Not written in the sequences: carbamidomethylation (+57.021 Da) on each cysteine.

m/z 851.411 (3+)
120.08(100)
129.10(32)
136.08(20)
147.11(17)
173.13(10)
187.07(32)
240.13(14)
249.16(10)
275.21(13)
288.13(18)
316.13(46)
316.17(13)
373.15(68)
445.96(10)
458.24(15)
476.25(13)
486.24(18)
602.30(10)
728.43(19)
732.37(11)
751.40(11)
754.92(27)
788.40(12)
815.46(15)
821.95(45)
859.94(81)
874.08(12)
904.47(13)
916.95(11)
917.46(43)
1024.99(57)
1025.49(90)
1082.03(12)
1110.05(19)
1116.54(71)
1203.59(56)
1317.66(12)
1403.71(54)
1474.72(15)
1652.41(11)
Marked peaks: y1 = 147.11 | y2 = 275.21 | y7 = 904.47 | y9 = 1116.54 | y10 = 1203.59 | y10++ = 602.30 | y12 = 1403.71 | y13 = 1474.72 | y15++ = 859.94 | y16++ = 916.95 | y18++ = 1024.99 | y20++ = 1110.05 | b2 = 187.07 | y1-H2O = 129.10 | b3-H2O = 316.13 | b4-H2O = 373.15 | b5-H2O = 486.24 | internal PFA = 316.17 | Imm-F = 120.08 | y18++ isotope = 1025.49
Peptide call: EGFGLSENPFASLSPDEQKDEKK
Confidence in the match: high
PTMs: none
Theoretical neutral mass: 2551.2078 Da
Source protein: Nucleoporin NUP42 (NUP42, O15504)
Position in protein: 93-115
Protein's organism: Homo sapiens
Precursor neutral mass: 2551.211 Da

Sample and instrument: Experimental condition: material: SDS-PAGE gel band of immunoprecipitate; treatment: immunoprecipitation with monoclonal antibody; extract: antibody pull-down, in-gel digest. Digested with trypsin. The peptide ions were fragmented by HCD.